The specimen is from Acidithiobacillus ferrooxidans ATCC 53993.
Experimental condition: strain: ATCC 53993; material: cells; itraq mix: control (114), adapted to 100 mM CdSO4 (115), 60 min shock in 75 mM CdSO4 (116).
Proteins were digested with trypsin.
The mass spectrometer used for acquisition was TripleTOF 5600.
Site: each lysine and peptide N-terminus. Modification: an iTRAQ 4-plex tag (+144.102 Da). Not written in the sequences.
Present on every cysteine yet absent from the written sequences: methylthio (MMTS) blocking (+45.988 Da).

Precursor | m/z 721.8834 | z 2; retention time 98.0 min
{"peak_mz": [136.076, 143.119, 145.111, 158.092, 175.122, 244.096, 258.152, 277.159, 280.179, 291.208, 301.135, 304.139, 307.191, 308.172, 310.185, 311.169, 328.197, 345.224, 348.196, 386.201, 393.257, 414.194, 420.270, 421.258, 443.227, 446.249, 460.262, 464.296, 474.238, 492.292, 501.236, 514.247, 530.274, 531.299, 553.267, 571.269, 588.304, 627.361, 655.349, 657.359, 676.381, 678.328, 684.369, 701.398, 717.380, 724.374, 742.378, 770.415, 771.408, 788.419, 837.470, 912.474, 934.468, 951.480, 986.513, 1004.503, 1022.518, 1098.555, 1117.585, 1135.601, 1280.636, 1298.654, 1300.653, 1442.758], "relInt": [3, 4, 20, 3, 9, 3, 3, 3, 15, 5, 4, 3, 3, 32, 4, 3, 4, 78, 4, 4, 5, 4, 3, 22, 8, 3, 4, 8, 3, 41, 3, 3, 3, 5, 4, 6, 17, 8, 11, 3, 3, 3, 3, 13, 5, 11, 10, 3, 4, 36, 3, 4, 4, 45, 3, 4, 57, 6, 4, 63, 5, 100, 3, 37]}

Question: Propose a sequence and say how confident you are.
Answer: YLAYSLGADGIR
Confidence: confident, 99%

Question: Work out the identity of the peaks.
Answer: imm(Y) at 136.076 | y1-NH3 at 158.092 | y1 at 175.122 | a1 at 280.179 | b1 at 308.172 | y3-NH3 at 328.197 | y3 at 345.224 | y8-NH3++ at 386.201 | a2 at 393.257 | b2 at 421.258 | y4-NH3 at 443.227 | a3 at 464.296 | b3 at 492.292 | y5 at 531.299 | y6 at 588.304 | a4 at 627.361 | b4 at 655.349 | y7-NH3 at 684.369 | y7 at 701.398 | b5-H2O at 724.374 | b5 at 742.378 | y8-H2O at 770.415 | y8-NH3 at 771.408 | y8 at 788.419 | b6-H2O at 837.470 | y9-NH3 at 934.468 | y9 at 951.480 | y10-H2O at 1004.503 | y10 at 1022.518 | b9 at 1098.555 | y11-H2O at 1117.585 | y11 at 1135.601